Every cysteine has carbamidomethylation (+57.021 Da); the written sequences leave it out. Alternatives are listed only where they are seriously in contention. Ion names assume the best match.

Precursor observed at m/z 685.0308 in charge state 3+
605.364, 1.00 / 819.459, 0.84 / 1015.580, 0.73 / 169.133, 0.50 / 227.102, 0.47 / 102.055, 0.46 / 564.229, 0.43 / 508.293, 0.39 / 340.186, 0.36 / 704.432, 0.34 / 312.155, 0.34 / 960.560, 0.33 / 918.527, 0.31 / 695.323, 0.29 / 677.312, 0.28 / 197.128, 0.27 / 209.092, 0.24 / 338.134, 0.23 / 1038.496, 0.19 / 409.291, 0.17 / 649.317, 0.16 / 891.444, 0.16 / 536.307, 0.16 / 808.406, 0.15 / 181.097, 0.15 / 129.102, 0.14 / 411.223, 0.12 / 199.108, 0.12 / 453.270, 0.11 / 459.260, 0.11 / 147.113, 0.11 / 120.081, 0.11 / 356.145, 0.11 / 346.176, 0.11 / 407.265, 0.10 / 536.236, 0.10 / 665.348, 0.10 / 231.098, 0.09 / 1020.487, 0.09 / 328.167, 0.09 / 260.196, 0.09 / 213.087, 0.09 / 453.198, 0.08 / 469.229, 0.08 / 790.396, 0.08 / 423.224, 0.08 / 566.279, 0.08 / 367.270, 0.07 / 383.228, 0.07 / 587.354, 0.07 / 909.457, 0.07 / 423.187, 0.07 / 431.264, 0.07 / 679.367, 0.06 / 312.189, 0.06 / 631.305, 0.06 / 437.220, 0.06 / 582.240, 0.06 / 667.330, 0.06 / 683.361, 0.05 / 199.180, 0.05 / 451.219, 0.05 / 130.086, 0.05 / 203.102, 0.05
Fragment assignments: y1 at 147.11, y2 at 260.20, y3 at 407.27, y5 at 605.36, y6 at 704.43, y7 at 819.46, y8 at 918.53, y9 at 1015.58, y9^2 at 508.29, b2 at 227.10, b3 at 356.15, b4 at 453.20, b5 at 582.24, b6 at 695.32, b7 at 808.41, b8 at 909.46, b9 at 1038.50, y1-H2O at 129.10, y1-NH3 at 130.09, y5-H2O at 587.35, b2-H2O at 209.09, b3-H2O at 338.13, b5-H2O at 564.23, b6-H2O at 677.31, b7-H2O at 790.40, b8-H2O at 891.44, b9-H2O at 1020.49, a1 at 102.06, a2 at 199.11, a6 at 667.33, internal-PV-CO at 169.13, internal-PV at 197.13, internal-TE-CO at 203.10, internal-TE-H2O at 213.09, internal-TE at 231.10, internal-PVD at 312.16, internal-PTF-H2O at 328.17, internal-PEI at 340.19, internal-PTF at 346.18, internal-PVDV at 411.22, internal-PEII at 453.27, internal-PTFL at 459.26, internal-EPEI at 469.23, internal-PEPEI at 566.28, internal-PEPEII at 679.37, internal-PEIITE at 683.36, imm. F at 120.08
Proposed sequence: EPEPEIITEPVDVPTFLK [99%]
Mods: none; Molecular formula: C95H149N19O31; Intensity explained: 85%; Cleavages seen: 15 of 17; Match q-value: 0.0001; From protein: Ankyrin repeat domain-containing protein 1 (ANKRD1, Q15327); Protein positions: 109-126; Stretches of unproven order: E1-P2, P14-T15

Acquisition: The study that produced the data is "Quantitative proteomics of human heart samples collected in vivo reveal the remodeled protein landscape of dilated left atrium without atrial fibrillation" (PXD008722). The specimen is from Homo sapiens. Sample conditions: material: right atrium biopsy; clinical group: mitral valve regurgitation; fraction: 8. Peptides were generated by digestion with trypsin. Measured on Q Exactive (HCD).